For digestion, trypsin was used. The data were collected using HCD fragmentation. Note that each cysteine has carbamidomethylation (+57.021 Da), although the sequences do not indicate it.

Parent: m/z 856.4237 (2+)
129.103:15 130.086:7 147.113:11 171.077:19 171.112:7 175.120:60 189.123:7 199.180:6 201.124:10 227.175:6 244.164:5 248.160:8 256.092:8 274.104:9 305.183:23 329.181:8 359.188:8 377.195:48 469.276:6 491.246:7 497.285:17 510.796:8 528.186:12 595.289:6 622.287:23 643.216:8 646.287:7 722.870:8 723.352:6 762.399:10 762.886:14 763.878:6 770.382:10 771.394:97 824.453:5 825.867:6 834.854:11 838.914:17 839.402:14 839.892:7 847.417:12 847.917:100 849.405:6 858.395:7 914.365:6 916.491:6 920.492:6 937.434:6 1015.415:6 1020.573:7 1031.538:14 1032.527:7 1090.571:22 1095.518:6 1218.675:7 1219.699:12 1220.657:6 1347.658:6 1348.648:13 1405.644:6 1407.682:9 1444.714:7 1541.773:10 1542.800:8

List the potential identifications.
1) [Acetyl]-QPPPRPFLDMGEGTK: 99%

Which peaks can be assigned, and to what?
y1 = 147.113 | y2 = 248.160 | y3 = 305.183 | y5 = 491.246 | y6 = 622.287 | y13 = 1444.714 | y13^2 = 722.870 | y14 = 1541.773 | y14^2 = 771.394 | b1 = 171.077 | b9 = 1090.571 | b12 = 1407.682 | y1-H2O = 129.103 | y1-NH3 = 130.086 | y14-NH3^2 = 762.886 | parent-H2O^2 = 847.417 | parent-NH3^2 = 847.917

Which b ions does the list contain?
b1, b9 and b12.